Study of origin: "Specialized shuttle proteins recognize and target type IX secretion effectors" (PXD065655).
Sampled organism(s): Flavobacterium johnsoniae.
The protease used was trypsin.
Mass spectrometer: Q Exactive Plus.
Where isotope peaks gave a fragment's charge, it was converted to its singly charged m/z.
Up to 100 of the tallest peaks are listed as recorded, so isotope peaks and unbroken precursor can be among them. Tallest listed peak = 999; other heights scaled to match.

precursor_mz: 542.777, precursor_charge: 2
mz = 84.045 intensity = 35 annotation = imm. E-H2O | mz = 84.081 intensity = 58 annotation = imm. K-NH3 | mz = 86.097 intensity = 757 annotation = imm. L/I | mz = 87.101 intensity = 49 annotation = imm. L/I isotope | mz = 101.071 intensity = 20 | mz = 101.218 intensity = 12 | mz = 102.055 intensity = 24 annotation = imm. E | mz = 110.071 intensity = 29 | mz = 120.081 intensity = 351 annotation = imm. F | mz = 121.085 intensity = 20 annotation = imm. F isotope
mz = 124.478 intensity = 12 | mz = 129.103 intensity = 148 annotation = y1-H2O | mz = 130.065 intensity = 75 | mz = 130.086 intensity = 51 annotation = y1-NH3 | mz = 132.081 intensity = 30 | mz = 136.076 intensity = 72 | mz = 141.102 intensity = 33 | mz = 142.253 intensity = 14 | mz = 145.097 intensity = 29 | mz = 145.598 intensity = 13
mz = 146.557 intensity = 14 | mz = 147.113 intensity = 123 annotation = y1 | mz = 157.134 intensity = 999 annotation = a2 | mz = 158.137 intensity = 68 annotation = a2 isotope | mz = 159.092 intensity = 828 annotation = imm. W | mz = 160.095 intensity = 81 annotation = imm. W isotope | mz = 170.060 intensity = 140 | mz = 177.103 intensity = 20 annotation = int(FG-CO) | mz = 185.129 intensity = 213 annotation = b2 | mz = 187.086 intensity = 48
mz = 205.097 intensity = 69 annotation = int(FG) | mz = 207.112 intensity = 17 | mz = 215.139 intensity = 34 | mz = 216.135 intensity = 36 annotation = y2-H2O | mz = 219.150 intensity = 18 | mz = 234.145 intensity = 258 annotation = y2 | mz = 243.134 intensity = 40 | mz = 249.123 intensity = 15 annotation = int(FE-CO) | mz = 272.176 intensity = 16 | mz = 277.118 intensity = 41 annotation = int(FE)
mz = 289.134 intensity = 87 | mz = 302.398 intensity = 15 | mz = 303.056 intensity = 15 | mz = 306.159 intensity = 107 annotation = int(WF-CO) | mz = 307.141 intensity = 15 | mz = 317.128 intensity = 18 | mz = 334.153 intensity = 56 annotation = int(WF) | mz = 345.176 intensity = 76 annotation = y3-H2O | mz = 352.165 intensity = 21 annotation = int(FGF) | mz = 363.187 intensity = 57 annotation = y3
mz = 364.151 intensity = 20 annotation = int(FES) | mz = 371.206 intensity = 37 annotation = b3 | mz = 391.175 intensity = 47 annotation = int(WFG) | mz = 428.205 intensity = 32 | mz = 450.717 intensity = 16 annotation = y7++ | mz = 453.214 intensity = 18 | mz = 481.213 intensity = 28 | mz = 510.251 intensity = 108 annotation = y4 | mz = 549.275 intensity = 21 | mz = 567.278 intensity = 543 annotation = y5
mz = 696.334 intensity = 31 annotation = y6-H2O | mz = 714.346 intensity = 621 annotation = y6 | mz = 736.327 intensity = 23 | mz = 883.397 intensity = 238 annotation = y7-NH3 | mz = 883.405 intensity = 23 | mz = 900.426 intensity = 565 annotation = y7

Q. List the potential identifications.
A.
* AIWFGFESK - 99%

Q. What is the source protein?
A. Uncharacterized protein (SAMN05444388_11568, A0A1M5V0J2), residues 160 to 168.

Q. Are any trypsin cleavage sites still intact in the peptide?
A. The peptide contains none.

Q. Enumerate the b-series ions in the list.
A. b2 and b3.

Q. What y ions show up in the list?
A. y1, y2, y3, y4, y5, y6 and y7.